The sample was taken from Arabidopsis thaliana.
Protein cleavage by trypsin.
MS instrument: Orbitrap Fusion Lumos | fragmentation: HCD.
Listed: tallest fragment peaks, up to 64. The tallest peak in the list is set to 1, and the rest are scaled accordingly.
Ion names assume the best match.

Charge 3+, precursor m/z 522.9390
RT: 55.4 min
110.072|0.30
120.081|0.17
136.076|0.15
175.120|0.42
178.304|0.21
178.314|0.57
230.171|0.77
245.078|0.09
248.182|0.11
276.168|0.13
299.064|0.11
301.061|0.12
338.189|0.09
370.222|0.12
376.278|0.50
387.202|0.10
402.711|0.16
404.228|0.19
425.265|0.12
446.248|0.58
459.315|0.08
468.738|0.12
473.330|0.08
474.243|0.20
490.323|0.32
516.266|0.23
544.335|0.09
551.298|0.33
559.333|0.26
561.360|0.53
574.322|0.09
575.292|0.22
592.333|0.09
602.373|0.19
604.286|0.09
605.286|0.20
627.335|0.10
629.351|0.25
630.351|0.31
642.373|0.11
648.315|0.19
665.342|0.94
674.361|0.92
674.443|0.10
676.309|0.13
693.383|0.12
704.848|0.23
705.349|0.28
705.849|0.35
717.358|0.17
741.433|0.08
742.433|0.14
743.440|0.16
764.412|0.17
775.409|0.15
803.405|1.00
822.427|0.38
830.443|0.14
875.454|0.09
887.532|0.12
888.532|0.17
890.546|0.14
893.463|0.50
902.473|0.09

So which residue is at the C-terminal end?
Arginine, symbol R.

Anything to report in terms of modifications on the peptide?
Yes, modified as follows: a TMT 6/10/11-plex tag on the N-terminus.

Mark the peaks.
175.120 [y_1], 276.168 [y_2], 404.228 [y_3], 551.298 [y_4], 665.342 [y_5], 764.412 [y_6], 893.463 [y_7], 446.248 [b_2], 559.333 [b_3], 674.361 [b_4], 803.405 [b_5], 902.473 [b_6], 387.202 [y_3-NH3], 648.315 [y_5-NH3], 775.409 [a_5], 120.081 [imm F], 230.171 [tag ion]

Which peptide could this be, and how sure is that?
[TMT6plex]-TDIDEVNFQTR (prob. 99%)

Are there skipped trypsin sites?
Missed cleavages: none.